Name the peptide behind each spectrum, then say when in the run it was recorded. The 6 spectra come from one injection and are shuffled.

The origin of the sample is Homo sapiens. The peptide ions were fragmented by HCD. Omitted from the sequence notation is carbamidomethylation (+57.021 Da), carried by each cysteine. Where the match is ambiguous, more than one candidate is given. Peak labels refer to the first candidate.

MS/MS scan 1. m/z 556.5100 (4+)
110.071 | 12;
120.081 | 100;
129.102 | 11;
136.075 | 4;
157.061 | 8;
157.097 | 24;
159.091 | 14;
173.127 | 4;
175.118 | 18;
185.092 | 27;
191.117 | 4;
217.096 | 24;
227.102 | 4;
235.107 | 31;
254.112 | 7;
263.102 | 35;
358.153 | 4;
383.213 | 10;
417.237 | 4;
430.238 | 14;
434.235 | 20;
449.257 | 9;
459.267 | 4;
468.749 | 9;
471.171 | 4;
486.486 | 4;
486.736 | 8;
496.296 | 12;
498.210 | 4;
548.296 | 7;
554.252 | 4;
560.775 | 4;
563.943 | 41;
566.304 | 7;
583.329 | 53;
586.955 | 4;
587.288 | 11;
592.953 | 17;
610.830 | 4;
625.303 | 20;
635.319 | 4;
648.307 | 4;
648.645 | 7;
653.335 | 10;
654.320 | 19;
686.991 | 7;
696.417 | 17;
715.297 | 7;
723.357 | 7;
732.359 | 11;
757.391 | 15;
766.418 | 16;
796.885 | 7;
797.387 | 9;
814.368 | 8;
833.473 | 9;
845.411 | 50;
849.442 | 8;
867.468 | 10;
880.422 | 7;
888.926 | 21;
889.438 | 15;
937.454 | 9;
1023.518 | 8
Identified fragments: 175.12 = y1 | 383.21 = y3 | 496.30 = y4 | 583.33 = y5 | 696.42 = y6 | 833.47 = y7 | 417.24 = y7++ | 732.36 = y12++ | 796.89 = y13++ | 845.41 = y14++ | 563.94 = y14+++ | 888.93 = y15++ | 592.95 = y15+++ | 937.45 = y16++ | 625.30 = y16+++ | 654.32 = y17+++ | 263.10 = b2 | 566.30 = y5-NH3 | 723.36 = y12-H2O++ | 880.42 = y15-NH3++ | 235.11 = a2 | 157.10 = internal SP-CO | 185.09 = internal SP | 227.10 = internal PE | 471.17 = internal PEED | 110.07 = immonium H | 120.08 = immonium F | 797.39 = y13++ isotope
Best hit: FDSPSPEEDKEEHISLAHR
Estimated confidence: almost certain, 99%
Other contenders: none in contention
Elution time: 44.8 minutes

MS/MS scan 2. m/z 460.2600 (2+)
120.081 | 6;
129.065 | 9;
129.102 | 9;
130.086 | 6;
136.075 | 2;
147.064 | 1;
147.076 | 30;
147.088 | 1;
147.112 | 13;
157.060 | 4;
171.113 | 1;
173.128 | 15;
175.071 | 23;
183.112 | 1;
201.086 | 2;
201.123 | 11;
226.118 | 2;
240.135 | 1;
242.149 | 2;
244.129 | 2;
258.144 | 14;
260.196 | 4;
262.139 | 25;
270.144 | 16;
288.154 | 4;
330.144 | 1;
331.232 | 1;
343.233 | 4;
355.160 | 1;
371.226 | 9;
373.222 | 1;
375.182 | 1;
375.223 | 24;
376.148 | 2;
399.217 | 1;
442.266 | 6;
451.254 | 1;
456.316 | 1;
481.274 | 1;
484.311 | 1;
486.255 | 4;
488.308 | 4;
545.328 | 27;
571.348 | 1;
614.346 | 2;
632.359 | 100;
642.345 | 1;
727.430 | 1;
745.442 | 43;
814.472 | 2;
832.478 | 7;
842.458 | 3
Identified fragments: 147.11 = y1 | 262.14 = y2 | 375.22 = y3 | 488.31 = y4 | 545.33 = y5 | 632.36 = y6 | 745.44 = y7 | 373.22 = y7++ | 832.48 = y8 | 175.07 = b2 | 288.15 = b3 | 375.18 = b4 | 129.10 = y1-H2O | 130.09 = y1-NH3 | 244.13 = y2-H2O | 614.35 = y6-H2O | 727.43 = y7-H2O | 157.06 = b2-H2O | 270.14 = b3-H2O | 147.08 = a2 | 451.25 = precursor-H2O++ | 171.11 = internal GI | 173.13 = internal SL-CO | 183.11 = internal SL-H2O | 201.12 = internal SL | 240.14 = internal LSG-H2O | 258.14 = internal LSG | 371.23 = internal LSGI
Best hit: SSLSGILDK
Estimated confidence: highly likely, 90%
Other contenders: none in contention
Elution time: 44.0 minutes

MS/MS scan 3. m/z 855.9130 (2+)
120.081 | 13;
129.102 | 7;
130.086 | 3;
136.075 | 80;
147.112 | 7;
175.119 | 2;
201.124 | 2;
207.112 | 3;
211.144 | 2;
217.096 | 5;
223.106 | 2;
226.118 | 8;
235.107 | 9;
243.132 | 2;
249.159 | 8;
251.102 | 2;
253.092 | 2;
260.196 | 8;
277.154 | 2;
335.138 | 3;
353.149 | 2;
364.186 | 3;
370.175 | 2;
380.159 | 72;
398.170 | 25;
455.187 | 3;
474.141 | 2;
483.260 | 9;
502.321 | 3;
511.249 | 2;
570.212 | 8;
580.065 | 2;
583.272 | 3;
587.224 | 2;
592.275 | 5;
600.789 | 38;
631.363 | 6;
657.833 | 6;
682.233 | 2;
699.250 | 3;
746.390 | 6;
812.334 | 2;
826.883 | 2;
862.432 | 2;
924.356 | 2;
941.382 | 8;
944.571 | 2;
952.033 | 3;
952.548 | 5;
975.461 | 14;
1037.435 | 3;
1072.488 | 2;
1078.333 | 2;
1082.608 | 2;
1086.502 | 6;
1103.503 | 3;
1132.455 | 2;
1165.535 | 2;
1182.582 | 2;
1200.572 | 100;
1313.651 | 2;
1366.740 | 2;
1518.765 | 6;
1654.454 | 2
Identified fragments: 147.11 = y1 | 260.20 = y2 | 502.32 = y4 | 631.36 = y5 | 746.39 = y6 | 975.46 = y8 | 1200.57 = y10 | 600.79 = y10++ | 1313.65 = y11 | 235.11 = b2 | 398.17 = b3 | 511.25 = b4 | 129.10 = y1-H2O | 130.09 = y1-NH3 | 592.28 = y10-NH3++ | 217.10 = b2-H2O | 380.16 = b3-H2O | 207.11 = a2 | 370.18 = a3 | 483.26 = a4 | 211.14 = internal LP | 223.11 = internal SY-CO | 226.12 = internal PQ | 243.13 = internal EL | 249.16 = internal YL-CO | 251.10 = internal SY | 277.15 = internal YL | 364.19 = internal SYL | 455.19 = internal PQND | 474.14 = internal NDDE | 570.21 = internal PQNDD | 120.08 = immonium F | 136.08 = immonium Y
Best hit: FSYLPQNDDELELK
Estimated confidence: almost certain, 99%
Other contenders: none in contention
Elution time: 50.9 minutes

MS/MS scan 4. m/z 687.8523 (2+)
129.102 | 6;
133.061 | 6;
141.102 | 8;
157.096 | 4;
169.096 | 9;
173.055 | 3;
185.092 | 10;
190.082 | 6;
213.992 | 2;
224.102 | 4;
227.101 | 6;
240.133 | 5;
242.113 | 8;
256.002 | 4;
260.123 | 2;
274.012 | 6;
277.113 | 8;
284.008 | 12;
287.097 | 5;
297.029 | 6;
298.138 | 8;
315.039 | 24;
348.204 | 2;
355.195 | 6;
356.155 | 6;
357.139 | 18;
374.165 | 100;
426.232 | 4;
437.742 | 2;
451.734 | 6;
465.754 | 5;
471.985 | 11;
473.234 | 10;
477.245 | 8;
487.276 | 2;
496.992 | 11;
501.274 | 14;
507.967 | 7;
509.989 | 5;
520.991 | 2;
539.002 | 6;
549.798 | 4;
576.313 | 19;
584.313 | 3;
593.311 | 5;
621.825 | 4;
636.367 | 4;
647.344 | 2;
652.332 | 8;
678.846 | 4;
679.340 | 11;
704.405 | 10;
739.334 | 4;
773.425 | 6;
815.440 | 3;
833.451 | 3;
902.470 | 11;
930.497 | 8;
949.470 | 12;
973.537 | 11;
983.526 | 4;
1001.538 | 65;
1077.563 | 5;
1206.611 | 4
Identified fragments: 133.06 = y1 | 190.08 = y2 | 277.11 = y3 | 374.17 = y4 | 473.23 = y5 | 739.33 = y7 | 949.47 = y9 | 1077.56 = y10 | 1206.61 = y11 | 652.33 = y12++ | 169.10 = b2 | 298.14 = b3 | 426.23 = b4 | 636.37 = b6 | 773.43 = b7 | 902.47 = b8 | 451.73 = b8++ | 1001.54 = b9 | 501.27 = b9++ | 549.80 = b10++ | 593.31 = b11++ | 621.83 = b12++ | 173.06 = y2-NH3 | 356.16 = y4-H2O | 357.14 = y4-NH3 | 983.53 = b9-H2O | 584.31 = b11-H2O++ | 141.10 = a2 | 973.54 = a9 | 678.85 = precursor-H2O++ | 679.34 = precursor-NH3++ | 157.10 = internal PS-CO | 185.09 = internal PS | 224.10 = internal PSG-H2O | 227.10 = internal PE | 242.11 = internal PSG | 348.20 = internal PLH | 355.20 = internal PEK | 477.25 = internal PLHE | 576.31 = internal PLHEV
Best hit: APEKPLHEVPSGN
Estimated confidence: almost certain, 99%
Other contenders: none in contention
Elution time: 29.8 minutes

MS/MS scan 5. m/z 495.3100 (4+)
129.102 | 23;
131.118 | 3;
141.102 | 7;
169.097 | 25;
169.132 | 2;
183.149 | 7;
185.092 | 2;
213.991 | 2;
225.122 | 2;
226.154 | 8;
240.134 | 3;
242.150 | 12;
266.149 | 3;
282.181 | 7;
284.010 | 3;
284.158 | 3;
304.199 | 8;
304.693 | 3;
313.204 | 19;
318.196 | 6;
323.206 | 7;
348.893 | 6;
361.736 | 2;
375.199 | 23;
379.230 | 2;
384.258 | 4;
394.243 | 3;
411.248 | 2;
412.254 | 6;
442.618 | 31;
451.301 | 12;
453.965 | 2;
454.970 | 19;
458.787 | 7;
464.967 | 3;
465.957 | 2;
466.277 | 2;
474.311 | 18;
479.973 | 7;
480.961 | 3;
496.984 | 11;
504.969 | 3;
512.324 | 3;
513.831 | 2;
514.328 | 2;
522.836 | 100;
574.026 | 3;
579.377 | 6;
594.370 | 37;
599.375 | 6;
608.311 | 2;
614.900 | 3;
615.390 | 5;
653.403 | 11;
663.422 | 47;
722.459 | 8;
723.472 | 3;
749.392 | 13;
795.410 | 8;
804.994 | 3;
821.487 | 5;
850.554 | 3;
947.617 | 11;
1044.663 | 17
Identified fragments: 594.37 = y5 | 722.46 = y6 | 361.74 = y6++ | 850.55 = y7 | 947.62 = y8 | 474.31 = y8++ | 1044.66 = y9 | 522.84 = y9++ | 348.89 = y9+++ | 579.38 = y10++ | 614.90 = y11++ | 663.42 = y12++ | 442.62 = y12+++ | 804.99 = y15++ | 242.15 = b2 | 653.40 = b6 | 821.49 = b8 | 411.25 = b8++ | 129.10 = y1-H2O | 226.15 = y2-H2O | 323.21 = y3-H2O | 514.33 = y9-NH3++ | 225.12 = b2-NH3 | 318.20 = b6-H2O++ | 458.79 = b9-H2O++ | 141.10 = internal PA-CO | 169.10 = internal PA | 185.09 = internal PS | 266.15 = internal PSV-H2O | 282.18 = internal PAI | 284.16 = internal PSV | 379.23 = internal PAIP | 412.25 = internal KPSV | 451.30 = internal PPKK
Best hit: LQKPSVPAIPPKKPRPPK
Estimated confidence: highly likely, 90%
Other contenders: none in contention
Elution time: 36.2 minutes

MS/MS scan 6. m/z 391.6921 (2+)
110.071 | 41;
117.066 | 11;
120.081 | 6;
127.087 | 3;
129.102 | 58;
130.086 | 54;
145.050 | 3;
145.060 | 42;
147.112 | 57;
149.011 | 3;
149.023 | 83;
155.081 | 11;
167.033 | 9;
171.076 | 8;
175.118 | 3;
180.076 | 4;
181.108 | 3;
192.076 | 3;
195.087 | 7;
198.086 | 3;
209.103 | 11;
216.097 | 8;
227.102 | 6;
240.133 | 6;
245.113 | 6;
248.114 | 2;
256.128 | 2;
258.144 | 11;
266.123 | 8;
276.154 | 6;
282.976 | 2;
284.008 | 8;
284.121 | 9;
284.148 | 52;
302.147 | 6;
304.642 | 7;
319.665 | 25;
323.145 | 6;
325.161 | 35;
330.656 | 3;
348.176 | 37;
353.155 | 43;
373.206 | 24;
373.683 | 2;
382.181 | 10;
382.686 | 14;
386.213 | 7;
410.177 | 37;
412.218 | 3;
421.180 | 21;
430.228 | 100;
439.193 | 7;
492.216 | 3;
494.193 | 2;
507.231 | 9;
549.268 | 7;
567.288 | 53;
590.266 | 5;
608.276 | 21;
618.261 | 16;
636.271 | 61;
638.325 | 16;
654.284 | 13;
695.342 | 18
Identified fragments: 147.11 = y1 | 276.15 = y2 | 373.21 = y3 | 430.23 = y4 | 567.29 = y5 | 284.15 = y5++ | 638.33 = y6 | 319.67 = y6++ | 695.34 = y7 | 348.18 = y7++ | 145.06 = b2 | 216.10 = b3 | 353.16 = b4 | 410.18 = b5 | 507.23 = b6 | 636.27 = b7 | 129.10 = y1-H2O | 130.09 = y1-NH3 | 258.14 = y2-H2O | 412.22 = y4-H2O | 198.09 = b3-H2O | 245.11 = b6-H2O++ | 618.26 = b7-H2O | 117.07 = a2 | 325.16 = a4 | 382.18 = a5 | 608.28 = a7 | 382.69 = precursor-H2O++ | 127.09 = internal GP-CO | 155.08 = internal GP | 181.11 = internal AH-CO | 195.09 = internal HG | 209.10 = internal AH | 227.10 = internal PE | 266.12 = internal GAH | 284.12 = internal GPE | 323.15 = internal GAHG | 421.18 = internal HGPE | 110.07 = immonium H
Best hit: SGAHGPEK
Estimated confidence: almost certain, 99%
Other contenders: none in contention
Elution time: 35.1 minutes